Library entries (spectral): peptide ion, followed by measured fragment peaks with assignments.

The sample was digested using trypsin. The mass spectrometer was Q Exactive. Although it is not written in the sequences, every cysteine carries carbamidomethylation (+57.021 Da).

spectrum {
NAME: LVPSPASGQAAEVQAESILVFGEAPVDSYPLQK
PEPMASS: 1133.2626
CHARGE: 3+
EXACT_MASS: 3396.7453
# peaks
[257.162, 35] [y_2-H2O]
[258.109, 33] [internal GEA]
[258.145, 83] [y_2-NH3]
[270.109, 97]
[275.171, 68] [y_2]
[282.183, 40]
[298.086, 50]
[312.156, 116] [internal PVD]
[326.173, 38]
[329.147, 49] [internal QAE]
[334.140, 39] [internal FGE]
[339.204, 104] [internal PLQ]
[348.122, 80]
[353.181, 62] [internal PSPA]
[380.157, 31]
[397.244, 41] [b_4]
[398.169, 107]
[405.179, 35] [internal FGEA]
[428.214, 48] [internal AEVQ]
[440.216, 33] [internal PSPAS]
[485.309, 999] [y_4]
[497.237, 79] [internal PSPASG]
[512.250, 40] [internal PASGQA]
[526.198, 91]
[528.200, 58]
[544.240, 52]
[565.336, 40] [b_6]
[597.235, 71]
[599.236, 51]
[602.327, 57]
[625.292, 122]
[643.305, 32]
[648.372, 101] [y_5]
[696.333, 66]
[696.824, 47]
[697.325, 100]
[705.830, 38]
[735.405, 220] [y_6]
[767.369, 139]
[811.404, 49]
[837.451, 98] [b_9]
[846.434, 179]
[850.432, 131] [y_7]
[869.543, 81]
[896.410, 280]
[900.450, 42]
[908.486, 137] [b_10]
[917.450, 108]
[933.600, 36]
[959.514, 32]
[965.959, 31]
[966.448, 68]
[971.464, 41]
[979.525, 149] [b_11]
[995.482, 243]
[1010.489, 33]
[1017.518, 67]
[1030.545, 51]
[1031.560, 85]
[1046.554, 872] [y_9]
[1093.649, 34]
[1108.567, 422] [b_12]
[1117.587, 339] [y_10]
[1120.574, 55]
[1123.540, 169]
[1129.627, 39]
[1130.626, 66]
[1139.528, 36]
[1189.622, 57] [b_13-H2O]
[1194.574, 243]
[1197.719, 48]
[1198.729, 137]
[1207.634, 350] [b_13]
[1246.627, 41] [y_11]
[1247.641, 60] [y_11 isotope]
[1254.623, 53]
[1256.625, 123]
[1297.790, 87]
[1303.656, 469] [y_12]
[1323.615, 60]
[1335.694, 367] [b_14]
[1392.641, 163]
[1406.724, 435] [b_15]
[1410.654, 51]
[1410.875, 98]
[1450.724, 323] [y_13]
[1505.727, 124]
[1509.941, 89]
[1543.524, 66]
[1549.790, 141] [y_14]
[1604.797, 322] [b_17-H2O]
[1622.802, 53] [b_17]
[1638.827, 56]
[1640.857, 44]
[1641.872, 204]
[1662.868, 38] [y_15]
[1717.878, 78] [b_18-H2O]
[1929.898, 104]
[1931.927, 71]
[1932.893, 63]
}
Match probability: 0.99

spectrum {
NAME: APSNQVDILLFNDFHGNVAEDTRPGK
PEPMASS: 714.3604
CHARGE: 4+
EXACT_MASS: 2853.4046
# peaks
[101.071, 45] [Imm-Q]
[110.072, 392] [Imm-H]
[120.081, 788] [Imm-F]
[129.102, 110] [y_1-H2O]
[130.087, 48] [y_1-NH3]
[141.102, 116] [a_2]
[143.118, 82] [internal VA-CO]
[147.113, 86] [y_1]
[169.097, 75] [b_2]
[171.113, 57] [internal VA]
[185.093, 29] [internal PS]
[186.124, 33] [y_2-H2O]
[195.088, 32] [internal HG]
[199.181, 105] [internal IL-CO]
[201.124, 35] [internal DI-CO]
[215.139, 37]
[227.175, 87] [internal IL]
[229.118, 42] [internal DI]
[230.077, 33] [internal ND]
[233.165, 129] [internal LF-CO]
[241.130, 65]
[243.109, 78] [internal NQ]
[261.160, 32] [internal LF]
[262.118, 56] [internal FN]
[263.104, 35] [internal DF]
[285.135, 82] [internal FH]
[301.188, 216] [y_3]
[309.130, 51] [internal HGN]
[316.162, 35]
[325.154, 33]
[370.172, 64] [b_4]
[377.146, 223] [internal FND]
[385.244, 35]
[387.197, 37]
[427.194, 210] [internal PSNQ]
[430.242, 180]
[457.289, 33] [y_4]
[481.202, 38] [b_5-NH3]
[498.228, 176] [b_5]
[513.270, 32]
[526.260, 148] [internal PSNQV]
[558.338, 999] [y_5]
[597.300, 74] [b_6]
[618.340, 34]
[623.276, 35]
[633.278, 54]
[640.821, 269] [y_12^2+]
[641.294, 349] [internal PSNQVD]
[661.271, 52]
[673.364, 233] [y_6]
[695.305, 64] [b_7-NH3]
[696.834, 40]
[705.337, 48]
[712.326, 763] [b_7]
[723.310, 32]
[745.343, 33]
[746.358, 46]
[754.377, 52]
[771.859, 32] [y_14^2+]
[784.355, 30]
[788.445, 93]
[797.405, 49]
[802.409, 199] [y_7]
[803.401, 104]
[808.383, 107] [b_8-NH3]
[820.376, 46] [y_15-NH3^2+]
[825.413, 564] [b_8]
[829.881, 61]
[832.336, 32]
[834.382, 43]
[844.416, 35]
[867.456, 40]
[873.445, 449] [y_8]
[893.415, 38] [y_16-H2O^2+]
[903.428, 45] [b_25^3+]
[916.505, 201]
[938.503, 139] [b_9]
[939.486, 30]
[949.522, 30]
[972.503, 112] [y_9]
[973.523, 49]
[1015.486, 137]
[1016.011, 68]
[1045.535, 92]
[1086.552, 102] [y_10]
[1126.542, 35] [y_11-NH3]
[1143.576, 707] [y_11]
[1145.565, 70]
[1146.593, 119]
[1263.597, 75] [y_12-NH3]
[1280.644, 182] [y_12]
[1281.621, 113]
[1298.568, 80]
[1359.608, 42]
[1656.767, 277] [y_15]
[1677.981, 36]
[1786.841, 126] [y_16-NH3]
[1803.845, 891] [y_16]
[1899.887, 85] [y_17-NH3]
[1916.918, 540] [y_17]
}
Match probability: 0.99